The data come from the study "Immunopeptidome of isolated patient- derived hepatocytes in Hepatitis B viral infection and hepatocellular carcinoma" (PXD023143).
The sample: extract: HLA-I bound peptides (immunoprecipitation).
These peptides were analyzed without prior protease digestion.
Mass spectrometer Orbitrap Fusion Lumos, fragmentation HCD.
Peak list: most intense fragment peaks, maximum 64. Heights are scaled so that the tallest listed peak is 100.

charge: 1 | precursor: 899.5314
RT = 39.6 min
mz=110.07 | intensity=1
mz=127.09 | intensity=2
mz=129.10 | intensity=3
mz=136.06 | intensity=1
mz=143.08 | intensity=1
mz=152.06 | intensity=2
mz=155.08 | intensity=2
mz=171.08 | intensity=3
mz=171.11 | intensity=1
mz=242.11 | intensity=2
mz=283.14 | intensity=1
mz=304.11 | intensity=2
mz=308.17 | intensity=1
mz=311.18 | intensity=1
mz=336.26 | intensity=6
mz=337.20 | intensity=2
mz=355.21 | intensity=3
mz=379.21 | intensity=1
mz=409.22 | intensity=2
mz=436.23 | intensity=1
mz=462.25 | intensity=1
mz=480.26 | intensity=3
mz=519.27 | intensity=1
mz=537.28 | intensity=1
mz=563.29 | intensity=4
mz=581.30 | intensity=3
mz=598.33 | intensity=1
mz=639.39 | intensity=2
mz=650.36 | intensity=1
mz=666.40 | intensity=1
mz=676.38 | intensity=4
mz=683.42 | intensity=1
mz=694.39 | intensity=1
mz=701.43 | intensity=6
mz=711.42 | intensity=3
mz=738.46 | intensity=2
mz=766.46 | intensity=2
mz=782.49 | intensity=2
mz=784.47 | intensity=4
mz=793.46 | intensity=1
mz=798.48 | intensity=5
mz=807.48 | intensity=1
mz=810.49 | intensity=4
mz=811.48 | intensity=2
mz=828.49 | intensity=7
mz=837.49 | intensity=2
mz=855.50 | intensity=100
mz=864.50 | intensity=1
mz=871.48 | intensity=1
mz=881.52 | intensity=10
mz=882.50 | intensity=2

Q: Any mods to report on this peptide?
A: No, nothing to report.

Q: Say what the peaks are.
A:
  701.43 y7
  798.48 y8 +P
  355.21 b3 +TPR
  598.33 b6 +AAT
  711.42 b7 +I
  810.49 b8 +V
  683.42 y7-H2O
  409.22 b4-NH3
  480.26 b5-NH3
  581.30 b6-NH3
  694.39 b7-NH3
  793.46 b8-NH3
  171.11 a2
  782.49 a8
  881.52 parent-H2O
  882.50 parent-NH3

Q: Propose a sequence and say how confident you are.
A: TPRAATIVA
Assignment confidence: secure
Lower-ranked matches: none